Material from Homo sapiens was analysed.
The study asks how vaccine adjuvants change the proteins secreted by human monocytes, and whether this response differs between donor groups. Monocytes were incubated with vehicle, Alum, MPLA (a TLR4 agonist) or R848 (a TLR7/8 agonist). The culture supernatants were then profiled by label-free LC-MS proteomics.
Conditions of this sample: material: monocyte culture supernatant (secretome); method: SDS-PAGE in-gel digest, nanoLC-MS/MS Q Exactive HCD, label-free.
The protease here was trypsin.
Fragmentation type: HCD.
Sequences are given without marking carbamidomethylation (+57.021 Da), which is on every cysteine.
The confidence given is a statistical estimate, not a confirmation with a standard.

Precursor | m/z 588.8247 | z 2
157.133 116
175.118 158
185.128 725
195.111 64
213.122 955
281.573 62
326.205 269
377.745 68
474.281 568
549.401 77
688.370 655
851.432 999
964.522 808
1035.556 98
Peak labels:
m/z 175.118: y1
m/z 185.128: a2
m/z 195.111: b2-H2O
m/z 213.122: b2
m/z 326.205: b3
m/z 474.281: y3
m/z 688.370: y5
m/z 851.432: y6
m/z 964.522: y7
m/z 1035.556: y8
Sequence: [Acetyl]-VALYVDWIR
Confidence: almost certain
Modified residues: acetylation on the N-terminus
Molecular formula: C57H85N13O14
Calculated mass: 1175.6339 Da
Mass error: +0.8 ppm
Explained intensity: 94%
Backbone bonds with an ion: 6 of 8
Protein: Myeloblastin (PRTN3, P24158)
Location: 236-244
Taxon: Homo sapiens
Measured neutral mass: 1175.635 Da
Order not fixed by the main ion series: V5-D6, W7-I8